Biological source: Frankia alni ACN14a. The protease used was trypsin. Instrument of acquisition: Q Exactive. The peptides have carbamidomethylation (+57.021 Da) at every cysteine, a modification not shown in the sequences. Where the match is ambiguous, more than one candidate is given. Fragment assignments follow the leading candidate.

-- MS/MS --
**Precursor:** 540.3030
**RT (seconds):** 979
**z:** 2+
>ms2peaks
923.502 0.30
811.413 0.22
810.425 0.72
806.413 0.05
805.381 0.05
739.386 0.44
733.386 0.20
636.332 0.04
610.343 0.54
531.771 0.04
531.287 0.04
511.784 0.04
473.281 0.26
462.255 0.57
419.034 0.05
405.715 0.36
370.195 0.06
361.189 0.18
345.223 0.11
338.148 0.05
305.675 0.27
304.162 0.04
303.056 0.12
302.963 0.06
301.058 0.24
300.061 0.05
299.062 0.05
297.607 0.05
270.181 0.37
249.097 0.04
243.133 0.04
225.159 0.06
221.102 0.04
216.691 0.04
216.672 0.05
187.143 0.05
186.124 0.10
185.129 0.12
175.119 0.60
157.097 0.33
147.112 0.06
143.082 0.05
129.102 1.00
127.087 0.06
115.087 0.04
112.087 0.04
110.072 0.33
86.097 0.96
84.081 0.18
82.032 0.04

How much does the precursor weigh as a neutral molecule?
1078.591 Da, calculated as (m/z − 1.00728) × 2.

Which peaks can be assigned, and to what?
y1 +R at 175.12; y3 +AV at 345.22; y4 +Q at 473.28; y5 +H at 610.34; y5^2 at 305.68; y6 +E at 739.39; y6^2 at 370.20; y7 +A at 810.43; y7^2 at 405.72; y8 +L at 923.50; y8^2 at 462.26; y9^2 +V at 511.78; b2 +GV at 157.10; b3 +L at 270.18; b6^2 +AEH at 304.16; b8 +QA at 806.41; y6-H2O^2 at 361.19; a2 at 129.10; prec-H2O^2 at 531.29; internal LA at 185.13; internal AEH at 338.15; imm(L/I) at 86.10; imm(H) at 110.07; imm(R-NH3) at 112.09

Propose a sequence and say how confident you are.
{"GVLAEHQAVR": 0.99}

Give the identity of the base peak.
The ion at m/z 129.102 is a2, corresponding to the first 2 residues (GV), charge 1+, minus CO.